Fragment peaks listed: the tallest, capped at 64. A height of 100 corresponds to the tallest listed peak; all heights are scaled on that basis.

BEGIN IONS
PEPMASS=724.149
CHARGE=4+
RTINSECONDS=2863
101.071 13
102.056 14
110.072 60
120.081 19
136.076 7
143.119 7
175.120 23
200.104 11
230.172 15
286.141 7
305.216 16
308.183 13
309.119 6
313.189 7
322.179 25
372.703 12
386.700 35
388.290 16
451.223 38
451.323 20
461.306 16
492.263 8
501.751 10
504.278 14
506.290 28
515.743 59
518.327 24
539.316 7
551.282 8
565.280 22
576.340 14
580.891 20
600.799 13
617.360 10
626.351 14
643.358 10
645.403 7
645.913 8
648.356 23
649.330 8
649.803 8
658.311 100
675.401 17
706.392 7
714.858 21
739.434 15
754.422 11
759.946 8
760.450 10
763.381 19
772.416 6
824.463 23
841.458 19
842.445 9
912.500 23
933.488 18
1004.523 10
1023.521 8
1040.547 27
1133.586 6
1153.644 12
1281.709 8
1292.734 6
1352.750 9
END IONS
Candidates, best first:
* [+304.2071]-GVGPIK[+304.2071]ENDEIEAGIDGVVSMR: 0.99
Mods: a TMTpro tag on the N-terminus and a TMTpro tag on K6 | Elemental formula: C112[13C]14H211N29[15N]4O41S | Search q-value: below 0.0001 | Protein: Oxaloacetate tautomerase FAHD1, mitochondrial (Fahd1, Q8R0F8) | Order not shown by the fragments: G1-V2, P4-K6, N8-D9, I11-E12, G14-I15, G17-V18, V19-M21
Assignments:
175.120: y1
492.263: y4
648.356: y6
763.381: y7
933.488: y9
1004.523: y10
461.306: b2
518.327: b3
580.891: b6(2+)
645.403: b7(2+)
759.946: b9(2+)
824.463: b10(2+)
102.056: Imm-E
305.216: intact tag
760.450: b9(2+) 13C
Probable co-eluting peptide: [+304.2071]-SNHEEEVADLLAQIQASHITVER, 4+, precursor 724.13. Ions: y4 504.278, b2 506.290, y6 754.422, y7 841.458, y8 912.500, y9 1040.547, y10 1153.644

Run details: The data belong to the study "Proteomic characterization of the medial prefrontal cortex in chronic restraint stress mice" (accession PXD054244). The origin of the sample is Mus musculus. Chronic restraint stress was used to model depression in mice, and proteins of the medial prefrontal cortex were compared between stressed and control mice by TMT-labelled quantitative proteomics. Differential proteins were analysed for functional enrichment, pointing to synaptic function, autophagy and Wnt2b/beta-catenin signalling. The proteins underwent trypsin digestion. Data acquired on Orbitrap Fusion Lumos.